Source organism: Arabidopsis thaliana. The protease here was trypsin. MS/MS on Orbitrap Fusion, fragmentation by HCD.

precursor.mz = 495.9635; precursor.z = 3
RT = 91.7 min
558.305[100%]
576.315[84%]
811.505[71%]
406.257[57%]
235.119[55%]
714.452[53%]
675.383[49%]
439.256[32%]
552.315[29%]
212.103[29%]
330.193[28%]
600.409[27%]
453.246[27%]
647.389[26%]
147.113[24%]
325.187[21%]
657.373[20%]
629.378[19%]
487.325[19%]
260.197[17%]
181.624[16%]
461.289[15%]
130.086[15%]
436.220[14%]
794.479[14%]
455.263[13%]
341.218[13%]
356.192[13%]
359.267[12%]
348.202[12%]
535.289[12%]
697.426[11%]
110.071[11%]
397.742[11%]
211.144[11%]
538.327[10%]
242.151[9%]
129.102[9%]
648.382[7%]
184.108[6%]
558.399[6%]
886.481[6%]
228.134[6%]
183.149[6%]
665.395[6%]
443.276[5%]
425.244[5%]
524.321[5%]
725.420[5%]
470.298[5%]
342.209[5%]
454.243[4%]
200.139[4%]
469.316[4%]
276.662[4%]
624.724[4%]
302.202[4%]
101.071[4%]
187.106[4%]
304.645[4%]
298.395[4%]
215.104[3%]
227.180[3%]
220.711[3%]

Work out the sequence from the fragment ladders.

The neutral mass calculated from the precursor m/z 495.9635 and charge 3+ is 1484.869 Da.

y ladder, starting at 19.018 for water plus a proton, read from the C-terminus:
y1 147.113: +128.095 = K
y2 260.197: +113.084 = L/I
y3 359.267: +99.070 = V
y4 487.325: +128.058 = Q
y5 600.409: +113.084 = L/I
y6 714.452: +114.043 = N
y7 811.505: +97.053 = P
From the final y ion to the whole peptide (MH+): 674.37 = a gap, left open

b series, N-terminal residue first, counted from a proton (1.007):
b2 235.119: +234.112 = a gap consistent with A + Y, or F + S, or H + P
b3 348.202: +113.083 = L/I
b4 461.289: +113.087 = L/I
b5 576.315: +115.026 = D
b6 675.383: +99.068 = V
b8 886.481: +211.098 = a gap consistent with N + P

Together the steps give [234.112]LLDVPNLQVLK, with each open stretch written as its mass. L stands for leucine or isoleucine, which have the same mass.

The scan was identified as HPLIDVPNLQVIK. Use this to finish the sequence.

234.112 = HP (calculated 234.112)
The whole peptide comes to 1484.871 Da, against 1484.869 measured.

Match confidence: very high, 99%
Peak identities: 101.071: immonium Q | 110.071: immonium H | 129.102: y1-H2O+ | 130.086: y1-NH3+ | 147.113: y1+ | 183.149: int. PL-CO | 184.108: int. PN-CO | 187.106: int. DV-CO | 200.139: int. NL-CO | 211.144: int. PL | 212.103: int. PN | 215.104: int. DV | 228.134: int. NL | 235.119: b2+ | 242.151: int. LQ | 260.197: y2+ | 325.187: int. PNL | 330.193: b3-H2O+ | 341.218: int. LQV | 348.202: b3+ | 356.192: int. NLQ | 359.267: y3+ | 397.742: y7-NH3++ | 406.257: y7++ | 425.244: int. IDVP | 439.256: int. PLID | 443.276: b4-H2O+ | 453.246: int. PNLQ | 455.263: int. NLQV | 461.289: b4+ | 469.316: y4-H2O+ | 470.298: y4-NH3+ | 487.325: y4+ | 538.327: int. PLIDV | 552.315: int. PNLQV | 558.305: b5-H2O+ | 576.315: b5+ | 600.409: y5+ | 647.389: a6+ | 657.373: b6-H2O+ | 665.395: int. PNLQVI | 675.383: b6+ | 697.426: y6-NH3+ | 714.452: y6+ | 794.479: y7-NH3+ | 811.505: y7+ | 886.481: b8+